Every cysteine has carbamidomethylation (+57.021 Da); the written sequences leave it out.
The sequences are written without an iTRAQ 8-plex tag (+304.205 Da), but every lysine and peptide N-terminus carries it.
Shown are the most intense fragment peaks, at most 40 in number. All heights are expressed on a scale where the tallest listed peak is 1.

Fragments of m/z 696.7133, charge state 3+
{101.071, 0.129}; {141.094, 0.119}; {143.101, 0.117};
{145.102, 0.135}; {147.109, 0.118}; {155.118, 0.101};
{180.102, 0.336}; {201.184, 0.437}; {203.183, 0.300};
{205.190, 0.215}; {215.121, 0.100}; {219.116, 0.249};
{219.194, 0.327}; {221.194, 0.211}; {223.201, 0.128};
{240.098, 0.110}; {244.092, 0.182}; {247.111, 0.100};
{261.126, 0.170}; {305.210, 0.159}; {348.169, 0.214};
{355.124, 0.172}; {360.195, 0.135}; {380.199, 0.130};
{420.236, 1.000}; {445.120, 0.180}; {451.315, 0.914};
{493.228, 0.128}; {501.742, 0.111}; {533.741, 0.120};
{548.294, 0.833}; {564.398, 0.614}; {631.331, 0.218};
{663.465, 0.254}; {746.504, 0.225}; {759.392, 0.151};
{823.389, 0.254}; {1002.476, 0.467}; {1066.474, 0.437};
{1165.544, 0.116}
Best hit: DQM(+15.99)QQDVIM(+15.99)VLK
Confidence: secure, 99%
Modifications: oxidation on M3 and oxidation on M9 | Molecular formula: C75[13C]14H154N22[15N]2O28S2 | Error: -1.7 ppm
Peak labels: b1 420.236, y1 451.315, b2 548.294, y2 564.398, b6-CH4SO 1002.476, b6 1066.474, y3 663.465, b4 823.389, internal M(+15.99)V-CO 219.116, y4-CH4SO 746.504, b3-CH4SO 631.331, internal QD 244.092, internal IM(+15.99) 261.126, cleaved tag 305.210, b4-CH4SO 759.392, internal VIM(+15.99) 360.195, Imm-Q 101.071, b7 1165.544, internal M(+15.99)V 247.111

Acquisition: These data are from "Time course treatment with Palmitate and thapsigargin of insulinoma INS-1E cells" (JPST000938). Sample: Rattus rattus. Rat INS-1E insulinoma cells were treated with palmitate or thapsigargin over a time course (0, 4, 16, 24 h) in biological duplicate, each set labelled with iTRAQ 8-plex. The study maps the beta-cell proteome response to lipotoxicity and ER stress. Sample conditions: material: INS-1E insulinoma cells; strain: INS-1E. Digest: trypsin. Instrument used: LTQ Orbitrap Velos. Fragmentation used: HCD.